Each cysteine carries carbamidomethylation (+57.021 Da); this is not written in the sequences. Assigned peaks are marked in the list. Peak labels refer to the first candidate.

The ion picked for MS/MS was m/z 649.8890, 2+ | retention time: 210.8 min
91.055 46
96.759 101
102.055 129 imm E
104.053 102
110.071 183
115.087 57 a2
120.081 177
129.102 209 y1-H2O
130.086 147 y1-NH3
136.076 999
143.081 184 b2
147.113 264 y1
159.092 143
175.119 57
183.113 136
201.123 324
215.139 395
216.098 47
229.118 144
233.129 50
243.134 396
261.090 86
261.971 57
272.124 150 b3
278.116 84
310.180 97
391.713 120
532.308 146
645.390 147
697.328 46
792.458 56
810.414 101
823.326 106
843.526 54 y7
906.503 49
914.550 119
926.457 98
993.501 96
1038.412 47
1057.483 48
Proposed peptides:
  AAEIATLIIQQK	0.90
Modified residues: none | Chemical formula: C58H103N15O18 | Intensity explained: 20% | Protein: HP domain-containing protein (TRIADDRAFT_54138, B3RR78) | Protein positions: 821-832 | Measured neutral mass: 1297.763 Da | Residues whose order the peaks leave open: I4-A5, T6-Q11
Probable co-eluting peptide: EVYNFLATAAAK [z=2] - 229.118 (b2), 532.308 (y6), 645.390 (y7), 792.458 (y8), 906.503 (y9)

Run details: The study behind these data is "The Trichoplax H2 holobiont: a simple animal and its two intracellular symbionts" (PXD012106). The sample is from Trichoplax sp. H2. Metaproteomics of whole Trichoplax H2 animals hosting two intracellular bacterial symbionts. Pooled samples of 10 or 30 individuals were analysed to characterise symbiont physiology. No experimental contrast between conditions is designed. FASP digestion of pooled Trichoplax (10 or 30 animals), 0.8-3 ug peptide, nanoLC 75 cm C18 column with 460 min gradient, Q Exactive Plus. Recorded for this sample: material: whole animals. enzyme=trypsin. Fragmentation was done with HCD.